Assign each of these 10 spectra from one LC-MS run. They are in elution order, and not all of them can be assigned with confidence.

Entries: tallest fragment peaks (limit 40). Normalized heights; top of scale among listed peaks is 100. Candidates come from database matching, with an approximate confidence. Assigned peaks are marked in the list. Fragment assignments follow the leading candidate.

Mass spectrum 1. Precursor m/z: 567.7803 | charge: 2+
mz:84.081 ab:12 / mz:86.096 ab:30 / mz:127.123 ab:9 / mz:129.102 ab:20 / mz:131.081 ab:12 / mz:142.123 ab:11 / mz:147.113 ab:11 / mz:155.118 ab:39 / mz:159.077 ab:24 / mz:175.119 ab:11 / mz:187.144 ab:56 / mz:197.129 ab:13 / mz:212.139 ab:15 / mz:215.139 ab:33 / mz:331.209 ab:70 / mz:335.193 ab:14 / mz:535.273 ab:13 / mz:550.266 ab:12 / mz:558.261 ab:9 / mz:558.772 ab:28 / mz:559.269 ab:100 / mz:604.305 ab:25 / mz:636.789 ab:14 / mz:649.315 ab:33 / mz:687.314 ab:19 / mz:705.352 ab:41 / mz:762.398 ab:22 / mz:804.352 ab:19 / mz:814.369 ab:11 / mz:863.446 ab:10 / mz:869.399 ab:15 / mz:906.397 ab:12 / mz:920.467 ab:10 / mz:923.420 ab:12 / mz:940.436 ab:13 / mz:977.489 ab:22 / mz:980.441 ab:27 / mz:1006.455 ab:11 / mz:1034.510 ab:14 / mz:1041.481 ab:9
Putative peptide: no confident match
Observed mass: 1133.546 Da

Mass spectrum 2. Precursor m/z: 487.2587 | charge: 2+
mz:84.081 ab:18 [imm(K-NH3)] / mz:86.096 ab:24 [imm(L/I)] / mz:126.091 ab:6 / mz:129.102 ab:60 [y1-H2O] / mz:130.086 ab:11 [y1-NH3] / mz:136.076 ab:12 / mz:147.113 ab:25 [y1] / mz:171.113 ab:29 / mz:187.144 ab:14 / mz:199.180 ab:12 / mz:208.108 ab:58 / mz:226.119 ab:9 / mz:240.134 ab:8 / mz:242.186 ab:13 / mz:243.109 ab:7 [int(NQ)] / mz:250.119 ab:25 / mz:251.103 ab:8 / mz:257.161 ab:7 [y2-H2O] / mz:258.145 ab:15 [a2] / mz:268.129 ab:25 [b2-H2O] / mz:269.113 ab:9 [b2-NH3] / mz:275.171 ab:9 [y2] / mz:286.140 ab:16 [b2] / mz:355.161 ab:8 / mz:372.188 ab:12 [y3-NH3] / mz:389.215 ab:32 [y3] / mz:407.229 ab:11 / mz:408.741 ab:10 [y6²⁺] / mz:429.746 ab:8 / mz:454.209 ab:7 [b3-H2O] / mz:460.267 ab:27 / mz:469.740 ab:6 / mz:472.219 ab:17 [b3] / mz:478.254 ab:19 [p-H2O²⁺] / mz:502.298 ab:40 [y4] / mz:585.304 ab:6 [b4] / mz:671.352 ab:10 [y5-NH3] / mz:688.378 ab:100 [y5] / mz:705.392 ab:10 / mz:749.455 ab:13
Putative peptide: [Acetyl]-DKWLNQK (fairly confident)
Modifications: acetylation on the N-terminus | Chemical formula: C44H68N12O13 | Calculated monoisotopic mass: 972.5029 Da | Observed mass: 972.503 Da

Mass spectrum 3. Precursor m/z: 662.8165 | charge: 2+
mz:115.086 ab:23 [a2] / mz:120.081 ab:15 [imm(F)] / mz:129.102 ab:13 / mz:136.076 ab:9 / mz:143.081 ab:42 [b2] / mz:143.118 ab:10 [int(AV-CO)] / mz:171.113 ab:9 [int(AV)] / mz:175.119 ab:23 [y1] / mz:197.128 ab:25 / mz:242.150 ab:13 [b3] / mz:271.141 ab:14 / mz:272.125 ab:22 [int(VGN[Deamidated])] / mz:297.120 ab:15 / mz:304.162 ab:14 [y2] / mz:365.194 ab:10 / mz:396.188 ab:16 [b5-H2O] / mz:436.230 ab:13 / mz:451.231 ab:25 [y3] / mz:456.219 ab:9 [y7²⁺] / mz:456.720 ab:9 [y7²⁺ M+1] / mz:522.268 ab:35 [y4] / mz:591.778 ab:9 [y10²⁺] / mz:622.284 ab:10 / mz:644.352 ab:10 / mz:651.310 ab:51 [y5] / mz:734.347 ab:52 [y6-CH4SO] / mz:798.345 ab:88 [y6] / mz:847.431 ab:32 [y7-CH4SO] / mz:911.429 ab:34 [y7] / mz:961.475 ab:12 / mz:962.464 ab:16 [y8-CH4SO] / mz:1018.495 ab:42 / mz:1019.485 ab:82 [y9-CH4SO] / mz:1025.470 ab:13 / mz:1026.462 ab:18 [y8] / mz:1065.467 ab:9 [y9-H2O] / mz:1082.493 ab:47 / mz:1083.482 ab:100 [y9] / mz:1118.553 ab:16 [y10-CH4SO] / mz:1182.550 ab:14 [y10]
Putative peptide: AAVGN[Deamidated]IM[Oxidation]EAFER (fairly confident)
Modifications: deamidation on N5 and oxidation on M7 | Chemical formula: C56H89N15O20S | Calculated monoisotopic mass: 1323.6129 Da | Observed mass: 1323.618 Da

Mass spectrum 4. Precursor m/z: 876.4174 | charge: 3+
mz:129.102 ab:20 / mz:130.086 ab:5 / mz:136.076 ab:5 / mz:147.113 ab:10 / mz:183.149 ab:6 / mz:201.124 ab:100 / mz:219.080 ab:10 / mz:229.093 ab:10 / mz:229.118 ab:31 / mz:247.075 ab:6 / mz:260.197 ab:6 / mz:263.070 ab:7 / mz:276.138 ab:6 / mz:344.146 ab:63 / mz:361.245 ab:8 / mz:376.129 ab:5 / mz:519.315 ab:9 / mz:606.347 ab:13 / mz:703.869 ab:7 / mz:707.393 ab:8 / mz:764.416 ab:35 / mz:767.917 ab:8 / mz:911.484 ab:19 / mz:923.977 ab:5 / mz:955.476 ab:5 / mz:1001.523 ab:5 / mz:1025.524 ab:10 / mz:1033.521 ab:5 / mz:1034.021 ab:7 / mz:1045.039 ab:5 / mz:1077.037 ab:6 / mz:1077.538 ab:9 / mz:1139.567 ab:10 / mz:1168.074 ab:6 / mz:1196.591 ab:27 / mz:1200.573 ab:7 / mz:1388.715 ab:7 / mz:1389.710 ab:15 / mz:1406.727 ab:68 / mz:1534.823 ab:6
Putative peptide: unassigned
Observed mass: 2626.230 Da

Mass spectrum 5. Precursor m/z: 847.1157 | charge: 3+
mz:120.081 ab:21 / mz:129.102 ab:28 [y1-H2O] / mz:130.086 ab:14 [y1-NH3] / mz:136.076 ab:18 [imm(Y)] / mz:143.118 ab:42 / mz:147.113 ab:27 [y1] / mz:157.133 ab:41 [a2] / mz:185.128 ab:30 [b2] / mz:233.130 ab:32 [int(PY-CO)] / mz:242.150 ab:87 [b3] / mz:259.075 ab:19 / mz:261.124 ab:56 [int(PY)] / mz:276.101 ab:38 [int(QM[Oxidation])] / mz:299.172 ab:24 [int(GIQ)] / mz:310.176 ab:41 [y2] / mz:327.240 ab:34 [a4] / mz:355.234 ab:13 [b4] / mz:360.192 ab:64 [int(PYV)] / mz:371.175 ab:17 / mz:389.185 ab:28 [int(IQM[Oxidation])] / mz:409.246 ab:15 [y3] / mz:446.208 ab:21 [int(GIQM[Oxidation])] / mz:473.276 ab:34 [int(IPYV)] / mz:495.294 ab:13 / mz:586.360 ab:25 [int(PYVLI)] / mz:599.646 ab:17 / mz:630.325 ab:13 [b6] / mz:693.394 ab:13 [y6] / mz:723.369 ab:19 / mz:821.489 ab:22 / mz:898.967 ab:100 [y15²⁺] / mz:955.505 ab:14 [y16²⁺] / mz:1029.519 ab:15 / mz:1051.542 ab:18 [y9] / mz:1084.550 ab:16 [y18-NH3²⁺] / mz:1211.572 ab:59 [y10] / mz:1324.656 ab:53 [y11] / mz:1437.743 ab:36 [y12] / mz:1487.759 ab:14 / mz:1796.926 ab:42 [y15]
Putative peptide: ALGIQM[Oxidation]IPYVLIC[Carbamidomethyl]DGK[Carboxymethyl]GNIVYK (tentative)
Observed mass: 2538.325 Da

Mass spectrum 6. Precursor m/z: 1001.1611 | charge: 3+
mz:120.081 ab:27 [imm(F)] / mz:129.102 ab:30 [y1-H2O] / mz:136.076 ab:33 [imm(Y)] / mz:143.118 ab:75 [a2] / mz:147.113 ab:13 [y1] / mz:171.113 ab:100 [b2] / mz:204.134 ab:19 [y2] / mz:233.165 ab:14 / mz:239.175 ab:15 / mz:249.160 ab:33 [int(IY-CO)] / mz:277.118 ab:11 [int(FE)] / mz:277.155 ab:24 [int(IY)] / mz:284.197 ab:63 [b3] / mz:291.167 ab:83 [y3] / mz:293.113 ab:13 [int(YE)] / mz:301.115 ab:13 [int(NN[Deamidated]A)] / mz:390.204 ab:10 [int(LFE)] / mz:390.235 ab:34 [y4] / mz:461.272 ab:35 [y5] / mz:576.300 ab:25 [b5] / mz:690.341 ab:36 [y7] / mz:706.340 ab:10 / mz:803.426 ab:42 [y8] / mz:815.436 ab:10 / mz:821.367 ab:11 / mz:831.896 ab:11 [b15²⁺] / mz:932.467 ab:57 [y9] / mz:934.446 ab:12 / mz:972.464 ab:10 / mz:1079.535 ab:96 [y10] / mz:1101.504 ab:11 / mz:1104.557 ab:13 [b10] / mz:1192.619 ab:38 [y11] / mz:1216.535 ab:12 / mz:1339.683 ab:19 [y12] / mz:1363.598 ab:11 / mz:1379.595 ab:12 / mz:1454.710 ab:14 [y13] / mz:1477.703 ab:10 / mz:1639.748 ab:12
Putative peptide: AVIYEDGKIDKDEADFLFELNN[Deamidated]AVSGK (fairly confident) / AVIYEDGKIDKDEADFLFELN[Deamidated]NAVSGK (doubtful)
Modifications: deamidation on N22 | Chemical formula: C134H205N31O47 | Calculated monoisotopic mass: 3000.4604 Da | Taxon: Prevotella intermedia | Observed mass: 3000.461 Da

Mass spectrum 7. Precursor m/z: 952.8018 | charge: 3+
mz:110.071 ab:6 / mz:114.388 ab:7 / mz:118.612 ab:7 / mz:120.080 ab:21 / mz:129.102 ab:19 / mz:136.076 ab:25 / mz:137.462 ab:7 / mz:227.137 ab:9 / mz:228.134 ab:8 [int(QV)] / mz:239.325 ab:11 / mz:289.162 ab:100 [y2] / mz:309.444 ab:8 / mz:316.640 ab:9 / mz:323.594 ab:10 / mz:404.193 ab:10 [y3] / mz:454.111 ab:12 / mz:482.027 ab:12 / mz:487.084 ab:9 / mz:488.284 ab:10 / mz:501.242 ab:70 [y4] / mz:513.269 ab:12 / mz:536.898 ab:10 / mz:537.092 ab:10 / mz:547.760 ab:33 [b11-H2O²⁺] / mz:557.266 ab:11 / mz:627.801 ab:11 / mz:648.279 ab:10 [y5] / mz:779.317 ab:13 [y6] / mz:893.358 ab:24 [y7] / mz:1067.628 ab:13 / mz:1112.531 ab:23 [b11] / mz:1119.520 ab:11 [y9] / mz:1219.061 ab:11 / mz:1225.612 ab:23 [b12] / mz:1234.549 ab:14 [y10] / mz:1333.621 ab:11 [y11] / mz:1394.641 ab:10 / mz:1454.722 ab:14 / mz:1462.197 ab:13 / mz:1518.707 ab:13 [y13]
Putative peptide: DAENKPVEGTAILGQVDILNMM[Oxidation]PN[Deamidated]NR (fairly confident)
Modifications: oxidation on M22 and deamidation on N24 | Chemical formula: C119H198N34O43S2 | Calculated monoisotopic mass: 2855.3793 Da | Observed mass: 2855.384 Da

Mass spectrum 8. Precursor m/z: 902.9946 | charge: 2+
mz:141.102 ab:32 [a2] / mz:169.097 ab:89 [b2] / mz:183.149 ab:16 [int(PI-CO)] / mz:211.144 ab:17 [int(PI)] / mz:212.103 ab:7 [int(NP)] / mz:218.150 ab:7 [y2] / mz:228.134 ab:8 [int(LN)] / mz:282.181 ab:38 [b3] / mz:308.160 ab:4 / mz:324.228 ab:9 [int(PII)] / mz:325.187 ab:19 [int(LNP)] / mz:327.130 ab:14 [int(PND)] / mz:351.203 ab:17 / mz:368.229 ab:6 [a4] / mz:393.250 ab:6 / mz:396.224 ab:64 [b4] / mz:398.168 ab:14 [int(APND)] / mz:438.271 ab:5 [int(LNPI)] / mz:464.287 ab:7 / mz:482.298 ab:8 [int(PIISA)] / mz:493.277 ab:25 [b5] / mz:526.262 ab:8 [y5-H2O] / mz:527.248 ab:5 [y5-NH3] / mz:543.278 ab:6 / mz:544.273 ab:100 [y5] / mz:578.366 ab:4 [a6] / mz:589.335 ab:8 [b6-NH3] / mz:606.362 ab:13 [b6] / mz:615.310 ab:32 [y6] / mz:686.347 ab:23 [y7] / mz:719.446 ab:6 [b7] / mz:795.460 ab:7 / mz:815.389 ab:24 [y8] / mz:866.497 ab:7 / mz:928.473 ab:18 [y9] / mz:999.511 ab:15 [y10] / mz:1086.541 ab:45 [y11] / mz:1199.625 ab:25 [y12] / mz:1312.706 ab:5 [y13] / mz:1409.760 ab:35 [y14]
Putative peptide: [Delta:H(2)C(2)]-AALNPIISAIEAAPNDAK (fairly confident)
Modifications: an acetaldehyde adduct on the N-terminus | Calculated monoisotopic mass: 1803.9731 Da | Observed mass: 1803.975 Da

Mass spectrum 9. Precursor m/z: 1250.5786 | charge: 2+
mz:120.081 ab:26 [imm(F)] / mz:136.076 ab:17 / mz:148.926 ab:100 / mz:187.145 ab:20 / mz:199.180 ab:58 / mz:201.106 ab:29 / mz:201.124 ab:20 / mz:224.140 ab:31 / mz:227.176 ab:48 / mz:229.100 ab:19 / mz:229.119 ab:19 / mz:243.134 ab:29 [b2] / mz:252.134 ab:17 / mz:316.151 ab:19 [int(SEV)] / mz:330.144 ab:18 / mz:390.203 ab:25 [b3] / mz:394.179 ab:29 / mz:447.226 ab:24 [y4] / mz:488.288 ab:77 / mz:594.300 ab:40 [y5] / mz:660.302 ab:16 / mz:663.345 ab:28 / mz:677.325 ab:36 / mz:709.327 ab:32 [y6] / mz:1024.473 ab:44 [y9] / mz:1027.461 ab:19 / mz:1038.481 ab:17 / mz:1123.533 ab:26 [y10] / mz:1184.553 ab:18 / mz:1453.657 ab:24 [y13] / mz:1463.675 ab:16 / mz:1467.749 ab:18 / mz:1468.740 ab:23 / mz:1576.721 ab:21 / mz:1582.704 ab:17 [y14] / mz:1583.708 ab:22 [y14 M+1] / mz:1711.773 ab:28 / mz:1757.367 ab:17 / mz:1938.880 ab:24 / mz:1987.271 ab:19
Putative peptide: LEFAVEVQ[Deamidated]ENSEVSLDDFSANR via the M+1 peak (tentative) / LEFAVEVQENSEVSLDDFSANR via the M+2 peak (doubtful)
Observed mass: 2499.143 Da (M+1 peak)

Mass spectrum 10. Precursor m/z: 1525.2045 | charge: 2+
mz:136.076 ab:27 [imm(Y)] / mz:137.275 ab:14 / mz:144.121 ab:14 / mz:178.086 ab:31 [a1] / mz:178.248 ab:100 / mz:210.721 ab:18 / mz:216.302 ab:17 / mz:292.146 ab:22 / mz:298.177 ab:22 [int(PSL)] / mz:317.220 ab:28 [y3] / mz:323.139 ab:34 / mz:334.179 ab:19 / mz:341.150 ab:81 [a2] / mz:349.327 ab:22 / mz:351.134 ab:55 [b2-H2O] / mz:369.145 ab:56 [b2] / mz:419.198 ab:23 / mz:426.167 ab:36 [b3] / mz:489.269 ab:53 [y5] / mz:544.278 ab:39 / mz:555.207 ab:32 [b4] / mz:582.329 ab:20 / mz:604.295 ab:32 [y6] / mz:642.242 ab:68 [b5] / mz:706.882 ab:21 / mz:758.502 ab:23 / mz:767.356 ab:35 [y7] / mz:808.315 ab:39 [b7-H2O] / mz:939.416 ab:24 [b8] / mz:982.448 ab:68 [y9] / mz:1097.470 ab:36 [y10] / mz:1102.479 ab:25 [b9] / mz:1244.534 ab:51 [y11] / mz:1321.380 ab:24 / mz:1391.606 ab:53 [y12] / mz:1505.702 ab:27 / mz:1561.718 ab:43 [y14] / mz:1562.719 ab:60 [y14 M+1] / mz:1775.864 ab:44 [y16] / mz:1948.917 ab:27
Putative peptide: [Acetyl]-YYGESPSLYTATLGLFFDNTYDGDGLK (fairly confident)
Modifications: acetylation on the N-terminus | Chemical formula: C141H197N29O47 | Calculated monoisotopic mass: 3048.3917 Da | Observed mass: 3048.394 Da

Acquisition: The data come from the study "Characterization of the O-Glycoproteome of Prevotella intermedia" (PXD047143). The sample derives from Prevotella intermedia ATCC 25611 = DSM 20706. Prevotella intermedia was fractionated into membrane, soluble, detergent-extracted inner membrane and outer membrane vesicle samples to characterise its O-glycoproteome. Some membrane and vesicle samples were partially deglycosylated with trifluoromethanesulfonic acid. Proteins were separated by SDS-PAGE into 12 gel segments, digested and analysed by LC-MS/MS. Experimental condition: strain: ATCC 25611. The protease used was trypsin. The spectra were recorded on Orbitrap Fusion Lumos.